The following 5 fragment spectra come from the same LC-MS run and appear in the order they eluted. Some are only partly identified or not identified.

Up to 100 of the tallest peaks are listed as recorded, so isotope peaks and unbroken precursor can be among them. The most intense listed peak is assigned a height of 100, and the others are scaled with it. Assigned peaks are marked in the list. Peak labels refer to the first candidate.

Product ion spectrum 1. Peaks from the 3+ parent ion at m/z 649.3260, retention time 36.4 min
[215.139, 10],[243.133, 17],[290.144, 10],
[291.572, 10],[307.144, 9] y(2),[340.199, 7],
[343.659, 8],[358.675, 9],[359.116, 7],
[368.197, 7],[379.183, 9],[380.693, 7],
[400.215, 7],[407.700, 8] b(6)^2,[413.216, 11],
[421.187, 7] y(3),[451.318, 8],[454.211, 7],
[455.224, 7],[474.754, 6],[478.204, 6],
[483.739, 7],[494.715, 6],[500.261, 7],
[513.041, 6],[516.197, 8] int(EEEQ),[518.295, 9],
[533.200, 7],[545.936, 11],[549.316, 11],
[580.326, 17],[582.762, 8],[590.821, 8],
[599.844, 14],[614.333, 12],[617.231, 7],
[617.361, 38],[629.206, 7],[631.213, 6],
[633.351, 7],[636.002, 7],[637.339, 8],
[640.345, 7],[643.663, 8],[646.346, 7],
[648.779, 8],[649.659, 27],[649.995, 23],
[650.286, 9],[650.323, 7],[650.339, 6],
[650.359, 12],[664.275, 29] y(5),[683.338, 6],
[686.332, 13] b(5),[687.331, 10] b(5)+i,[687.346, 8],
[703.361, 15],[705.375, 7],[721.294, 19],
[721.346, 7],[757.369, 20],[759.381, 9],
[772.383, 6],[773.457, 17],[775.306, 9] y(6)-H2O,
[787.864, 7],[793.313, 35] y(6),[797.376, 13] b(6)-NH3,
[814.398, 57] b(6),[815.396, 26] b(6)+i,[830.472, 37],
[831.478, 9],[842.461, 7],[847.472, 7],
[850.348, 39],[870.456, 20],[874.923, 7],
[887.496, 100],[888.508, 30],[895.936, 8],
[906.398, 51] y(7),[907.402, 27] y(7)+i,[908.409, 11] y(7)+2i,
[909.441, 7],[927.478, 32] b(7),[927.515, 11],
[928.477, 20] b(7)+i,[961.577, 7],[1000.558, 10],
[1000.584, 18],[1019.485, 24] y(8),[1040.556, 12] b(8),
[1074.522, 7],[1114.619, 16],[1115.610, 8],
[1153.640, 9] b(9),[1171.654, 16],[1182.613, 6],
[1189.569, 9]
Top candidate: [Carbamidomethyl]-KLEEEQIILEDQNC[Carbamidomethyl]K (speculative); or KLEE[Carbamidomethyl]EQIILEDQNC[Carbamidomethyl]K (speculative); or KLEEE[Carbamidomethyl]QIILEDQNC[Carbamidomethyl]K (speculative); or KLE[Carbamidomethyl]EEQIILEDQNC[Carbamidomethyl]K (speculative)
Neutral mass: 1944.956 Da

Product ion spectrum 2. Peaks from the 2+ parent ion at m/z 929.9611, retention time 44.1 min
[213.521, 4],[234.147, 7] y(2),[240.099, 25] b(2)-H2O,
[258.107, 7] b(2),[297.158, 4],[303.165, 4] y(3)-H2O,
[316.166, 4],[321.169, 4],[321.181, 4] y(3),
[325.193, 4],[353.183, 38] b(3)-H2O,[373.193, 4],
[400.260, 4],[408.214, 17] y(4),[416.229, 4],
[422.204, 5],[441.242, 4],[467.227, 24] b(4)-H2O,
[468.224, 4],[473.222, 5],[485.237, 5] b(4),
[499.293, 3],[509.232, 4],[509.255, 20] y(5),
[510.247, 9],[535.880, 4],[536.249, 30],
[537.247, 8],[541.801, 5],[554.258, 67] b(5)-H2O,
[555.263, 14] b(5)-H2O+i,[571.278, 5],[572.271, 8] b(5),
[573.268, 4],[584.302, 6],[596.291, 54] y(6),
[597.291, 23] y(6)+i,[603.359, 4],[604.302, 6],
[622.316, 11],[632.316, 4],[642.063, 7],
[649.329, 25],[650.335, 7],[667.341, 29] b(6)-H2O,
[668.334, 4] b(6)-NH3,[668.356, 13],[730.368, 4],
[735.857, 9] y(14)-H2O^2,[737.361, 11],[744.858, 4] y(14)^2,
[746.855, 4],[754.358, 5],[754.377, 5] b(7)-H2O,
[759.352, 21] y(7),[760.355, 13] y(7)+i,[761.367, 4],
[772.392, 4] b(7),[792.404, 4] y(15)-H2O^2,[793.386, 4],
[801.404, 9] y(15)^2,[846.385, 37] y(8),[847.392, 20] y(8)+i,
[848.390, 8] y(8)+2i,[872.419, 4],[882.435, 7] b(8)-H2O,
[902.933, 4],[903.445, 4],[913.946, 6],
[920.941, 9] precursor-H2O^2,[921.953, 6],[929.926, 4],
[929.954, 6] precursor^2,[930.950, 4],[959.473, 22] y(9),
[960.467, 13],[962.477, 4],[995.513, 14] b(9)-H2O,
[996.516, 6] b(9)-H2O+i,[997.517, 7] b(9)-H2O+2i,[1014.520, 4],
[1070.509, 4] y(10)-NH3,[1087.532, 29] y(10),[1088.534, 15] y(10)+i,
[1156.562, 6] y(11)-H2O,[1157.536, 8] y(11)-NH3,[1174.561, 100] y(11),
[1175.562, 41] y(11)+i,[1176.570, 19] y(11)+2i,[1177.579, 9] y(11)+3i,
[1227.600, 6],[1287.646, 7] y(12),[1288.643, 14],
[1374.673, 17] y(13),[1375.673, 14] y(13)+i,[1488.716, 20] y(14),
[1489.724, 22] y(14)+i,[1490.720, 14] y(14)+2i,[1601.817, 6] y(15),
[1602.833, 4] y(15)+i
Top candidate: E[Carbamidomethyl]ALNSLSQLSYSTSSSK (speculative); or [Carbamidomethyl]-EALNSLSQLSYSTSSSK (speculative)
Neutral mass: 1857.908 Da

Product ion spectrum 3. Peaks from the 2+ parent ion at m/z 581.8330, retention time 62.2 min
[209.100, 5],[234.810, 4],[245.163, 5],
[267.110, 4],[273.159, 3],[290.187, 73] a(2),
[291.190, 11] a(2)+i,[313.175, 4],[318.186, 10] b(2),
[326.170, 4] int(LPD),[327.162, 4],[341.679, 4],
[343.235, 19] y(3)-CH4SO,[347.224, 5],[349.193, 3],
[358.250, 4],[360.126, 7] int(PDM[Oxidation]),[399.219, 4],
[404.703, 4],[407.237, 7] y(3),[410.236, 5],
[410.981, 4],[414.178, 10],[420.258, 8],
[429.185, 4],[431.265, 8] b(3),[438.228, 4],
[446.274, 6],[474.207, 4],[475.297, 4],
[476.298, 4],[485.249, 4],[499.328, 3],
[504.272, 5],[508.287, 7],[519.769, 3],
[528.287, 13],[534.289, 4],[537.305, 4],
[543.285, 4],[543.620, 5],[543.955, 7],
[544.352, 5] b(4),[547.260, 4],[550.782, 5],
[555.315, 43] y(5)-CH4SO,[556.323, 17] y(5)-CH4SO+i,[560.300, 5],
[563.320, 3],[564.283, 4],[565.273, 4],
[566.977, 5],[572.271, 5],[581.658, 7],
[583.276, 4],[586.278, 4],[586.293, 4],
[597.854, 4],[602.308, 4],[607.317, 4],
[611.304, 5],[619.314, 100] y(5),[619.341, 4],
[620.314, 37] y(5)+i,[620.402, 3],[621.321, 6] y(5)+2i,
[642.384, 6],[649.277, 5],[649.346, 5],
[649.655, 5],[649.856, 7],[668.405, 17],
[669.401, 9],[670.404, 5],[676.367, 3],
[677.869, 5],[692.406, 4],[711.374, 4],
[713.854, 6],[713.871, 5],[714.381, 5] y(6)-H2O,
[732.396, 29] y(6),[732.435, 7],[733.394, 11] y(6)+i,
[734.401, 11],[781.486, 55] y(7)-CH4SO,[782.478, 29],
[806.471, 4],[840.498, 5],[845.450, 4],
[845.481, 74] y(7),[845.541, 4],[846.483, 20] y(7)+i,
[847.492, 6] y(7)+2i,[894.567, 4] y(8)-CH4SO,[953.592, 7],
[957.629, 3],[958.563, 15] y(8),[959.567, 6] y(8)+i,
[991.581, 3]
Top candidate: [Carbamidomethyl]-FLILPDM[Oxidation]LK (tentative)
Neutral mass: 1161.651 Da

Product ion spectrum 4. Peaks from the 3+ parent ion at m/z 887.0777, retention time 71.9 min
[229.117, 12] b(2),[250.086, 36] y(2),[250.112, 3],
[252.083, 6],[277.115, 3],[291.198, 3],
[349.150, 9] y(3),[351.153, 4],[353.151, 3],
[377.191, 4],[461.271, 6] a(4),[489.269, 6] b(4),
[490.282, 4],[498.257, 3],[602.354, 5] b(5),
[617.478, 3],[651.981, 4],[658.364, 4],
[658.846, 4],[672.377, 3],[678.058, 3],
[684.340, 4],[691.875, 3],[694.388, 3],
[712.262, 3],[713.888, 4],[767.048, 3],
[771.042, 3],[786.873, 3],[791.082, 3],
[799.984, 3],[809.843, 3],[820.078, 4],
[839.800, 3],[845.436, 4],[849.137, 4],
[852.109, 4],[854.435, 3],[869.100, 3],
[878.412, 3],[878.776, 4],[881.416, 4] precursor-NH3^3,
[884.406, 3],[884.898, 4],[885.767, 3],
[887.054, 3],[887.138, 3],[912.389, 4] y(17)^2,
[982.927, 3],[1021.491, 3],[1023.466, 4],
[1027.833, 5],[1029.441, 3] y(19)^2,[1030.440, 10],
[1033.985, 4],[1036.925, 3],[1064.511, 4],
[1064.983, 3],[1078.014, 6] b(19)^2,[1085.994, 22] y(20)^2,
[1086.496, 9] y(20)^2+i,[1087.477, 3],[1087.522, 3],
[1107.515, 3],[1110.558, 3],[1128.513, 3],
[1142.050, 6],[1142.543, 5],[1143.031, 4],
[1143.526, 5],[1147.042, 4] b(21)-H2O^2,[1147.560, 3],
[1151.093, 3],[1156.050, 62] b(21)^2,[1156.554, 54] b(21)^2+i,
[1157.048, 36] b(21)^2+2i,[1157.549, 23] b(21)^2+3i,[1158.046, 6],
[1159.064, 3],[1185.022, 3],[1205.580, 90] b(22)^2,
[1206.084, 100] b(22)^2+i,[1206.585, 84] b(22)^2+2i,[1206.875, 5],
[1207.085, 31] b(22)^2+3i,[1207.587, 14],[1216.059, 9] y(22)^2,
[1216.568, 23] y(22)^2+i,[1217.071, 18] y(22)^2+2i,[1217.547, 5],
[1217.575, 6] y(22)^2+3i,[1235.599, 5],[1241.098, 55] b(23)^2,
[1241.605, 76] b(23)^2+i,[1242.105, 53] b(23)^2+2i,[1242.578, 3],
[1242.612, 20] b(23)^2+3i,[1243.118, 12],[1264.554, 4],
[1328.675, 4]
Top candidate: VEFILSFIDHIAGDEDHTDGVVAC[Carbamidomethyl] (good)
Formula: C117H175N29O40S
Intensity explained: 75%
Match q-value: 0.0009
From protein: Importin subunit beta-1 (KPNB1, Q14974)
Neutral mass: 2658.211 Da
Specificity: one end was not made by the enzyme

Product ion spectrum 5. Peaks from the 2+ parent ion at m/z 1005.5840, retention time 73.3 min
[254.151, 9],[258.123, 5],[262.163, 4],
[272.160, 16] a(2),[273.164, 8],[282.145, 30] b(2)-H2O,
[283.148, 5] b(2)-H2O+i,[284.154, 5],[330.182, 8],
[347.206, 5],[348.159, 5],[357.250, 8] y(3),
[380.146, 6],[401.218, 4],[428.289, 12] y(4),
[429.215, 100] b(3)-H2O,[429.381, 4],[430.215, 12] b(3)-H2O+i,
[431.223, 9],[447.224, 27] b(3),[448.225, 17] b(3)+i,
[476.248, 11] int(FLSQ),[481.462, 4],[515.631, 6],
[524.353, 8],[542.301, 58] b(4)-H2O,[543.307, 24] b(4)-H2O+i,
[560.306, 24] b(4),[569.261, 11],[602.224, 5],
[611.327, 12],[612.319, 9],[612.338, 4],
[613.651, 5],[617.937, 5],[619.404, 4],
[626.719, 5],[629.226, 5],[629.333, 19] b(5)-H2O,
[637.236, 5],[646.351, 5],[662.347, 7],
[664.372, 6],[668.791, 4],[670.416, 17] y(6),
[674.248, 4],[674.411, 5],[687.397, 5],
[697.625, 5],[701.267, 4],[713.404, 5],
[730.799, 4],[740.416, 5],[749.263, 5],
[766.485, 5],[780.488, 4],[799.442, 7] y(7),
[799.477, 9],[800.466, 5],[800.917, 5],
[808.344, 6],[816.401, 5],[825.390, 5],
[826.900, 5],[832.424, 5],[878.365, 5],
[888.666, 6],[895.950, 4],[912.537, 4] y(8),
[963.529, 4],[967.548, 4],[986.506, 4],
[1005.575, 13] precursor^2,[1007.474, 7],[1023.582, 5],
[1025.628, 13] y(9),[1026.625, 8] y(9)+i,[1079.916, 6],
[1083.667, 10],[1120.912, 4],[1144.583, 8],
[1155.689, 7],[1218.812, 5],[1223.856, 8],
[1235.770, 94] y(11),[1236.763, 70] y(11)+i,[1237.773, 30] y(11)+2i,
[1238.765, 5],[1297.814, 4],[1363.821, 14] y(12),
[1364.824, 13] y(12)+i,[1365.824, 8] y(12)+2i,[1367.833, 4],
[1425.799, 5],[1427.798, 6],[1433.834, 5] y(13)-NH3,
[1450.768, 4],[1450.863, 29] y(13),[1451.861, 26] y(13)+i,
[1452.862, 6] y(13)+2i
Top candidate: [Carbamidomethyl]-EIFLSQPILLELEAPLK (speculative); or E[Carbamidomethyl]IFLSQPILLELEAPLK (speculative)
Neutral mass: 2009.153 Da

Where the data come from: The sample material stems from Homo sapiens. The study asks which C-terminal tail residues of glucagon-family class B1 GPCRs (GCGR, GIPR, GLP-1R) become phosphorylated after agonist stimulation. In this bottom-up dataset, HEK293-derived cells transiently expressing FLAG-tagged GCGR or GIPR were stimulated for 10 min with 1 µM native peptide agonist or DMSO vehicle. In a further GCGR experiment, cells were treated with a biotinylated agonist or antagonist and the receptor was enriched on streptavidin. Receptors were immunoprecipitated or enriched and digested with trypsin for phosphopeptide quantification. Sample details: strain: FreeStyle 293-F; material: cells; treatment: vehicle (DMSO); time: 10 min. Proteolytic enzyme: trypsin.